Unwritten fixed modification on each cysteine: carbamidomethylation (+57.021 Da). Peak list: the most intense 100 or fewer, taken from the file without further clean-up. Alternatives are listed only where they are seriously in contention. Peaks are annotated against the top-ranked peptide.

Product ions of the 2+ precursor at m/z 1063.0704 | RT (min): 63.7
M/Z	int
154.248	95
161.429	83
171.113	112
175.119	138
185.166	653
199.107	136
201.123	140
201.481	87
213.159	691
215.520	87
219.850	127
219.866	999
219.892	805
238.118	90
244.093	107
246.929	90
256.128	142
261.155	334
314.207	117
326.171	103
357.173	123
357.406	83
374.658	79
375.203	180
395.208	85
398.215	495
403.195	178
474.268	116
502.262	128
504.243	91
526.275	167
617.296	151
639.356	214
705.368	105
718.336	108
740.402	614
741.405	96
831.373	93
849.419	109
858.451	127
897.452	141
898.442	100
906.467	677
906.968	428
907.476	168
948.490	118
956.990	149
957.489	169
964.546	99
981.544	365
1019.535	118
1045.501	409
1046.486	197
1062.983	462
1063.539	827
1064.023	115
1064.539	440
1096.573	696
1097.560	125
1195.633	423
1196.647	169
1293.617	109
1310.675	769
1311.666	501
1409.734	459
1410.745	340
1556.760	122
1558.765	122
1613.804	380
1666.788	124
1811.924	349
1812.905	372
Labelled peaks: y2 at 261.155; y3 at 398.215; y4 at 526.275; y5 at 639.356; y6 at 740.402; y8 at 981.544; y9 at 1096.573; y10 at 1195.633; y11 at 1310.675; y12 at 1409.734; y12++ at 705.368; y16 at 1811.924; y16++ at 906.467; y17++ at 956.990; b2 at 213.159; b3 at 314.207; y15-NH3++ at 849.419; y16-H2O++ at 897.452; a2 at 185.166; TP-CO internal at 171.113; TP internal at 199.107; VT internal at 201.123; PTG-H2O internal at 238.118; DQ internal at 244.093; PTG internal at 256.128; DQL internal at 357.173; PTGF internal at 403.195; PTGFV internal at 502.262; PTGFVD internal at 617.296; y6 13C at 741.405; y16++ 13C at 906.968; y16++ 13C2 at 907.476; y17++ 13C at 957.489; y12 13C at 1410.745
Peptide: LVTPTGFVDVDQLTLQHNK
Probability correct: 99%
Chemical formula: C95H153N25O30; Share of listed intensity explained: 54%; Taxon: Drosophila melanogaster; Measured neutral mass: 2124.126 Da; Order not fixed by the main ion series: L1-V2, P4-F7, Q12-L13, N18-K19

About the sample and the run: Sample origin: Drosophila melanogaster. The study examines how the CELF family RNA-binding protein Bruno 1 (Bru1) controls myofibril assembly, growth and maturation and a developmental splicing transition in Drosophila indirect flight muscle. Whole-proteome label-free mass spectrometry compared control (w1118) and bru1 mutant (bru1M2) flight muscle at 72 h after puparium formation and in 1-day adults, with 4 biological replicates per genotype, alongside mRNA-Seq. Conditions of this sample: material: flight muscle. Protein digestion was performed with trypsin. The instrument in this experiment was Q Exactive HF; ions were fragmented by HCD.